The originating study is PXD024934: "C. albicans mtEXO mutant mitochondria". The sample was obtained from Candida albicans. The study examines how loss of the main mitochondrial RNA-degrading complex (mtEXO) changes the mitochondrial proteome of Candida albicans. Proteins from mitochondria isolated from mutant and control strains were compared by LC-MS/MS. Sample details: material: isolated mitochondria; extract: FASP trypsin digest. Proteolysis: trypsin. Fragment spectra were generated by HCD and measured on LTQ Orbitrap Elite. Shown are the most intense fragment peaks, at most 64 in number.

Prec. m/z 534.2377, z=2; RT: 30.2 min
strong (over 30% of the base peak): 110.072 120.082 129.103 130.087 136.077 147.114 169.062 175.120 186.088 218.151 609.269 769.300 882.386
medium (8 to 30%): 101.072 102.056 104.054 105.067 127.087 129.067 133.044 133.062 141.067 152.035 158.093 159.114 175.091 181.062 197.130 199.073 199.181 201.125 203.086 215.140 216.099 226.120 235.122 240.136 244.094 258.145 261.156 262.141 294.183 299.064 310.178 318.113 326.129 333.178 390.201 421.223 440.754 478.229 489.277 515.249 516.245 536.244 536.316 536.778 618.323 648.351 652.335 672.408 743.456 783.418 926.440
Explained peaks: 101.072 -> immonium Q; 104.054 -> immonium M; 133.044 -> immonium C(cam); 158.093 -> a2; 169.062 -> b2-NH3; 175.120 -> y1; 186.088 -> b2; 478.229 -> y4; 609.269 -> y5; 769.300 -> y6; 882.386 -> y7
Assignment: GQIC(+57.02)MSTDR
Reliability: near certain, 99%
PTMs: carbamidomethylation on C4
Formula: C40H70N14O16S2
Calculated monoisotopic mass: 1066.4536 Da
Intensity explained: 29%
Protein match: Aldehyde dehydrogenase domain-containing protein (CAALFM_C103440CA, Q5AI07)
Taxon: Candida albicans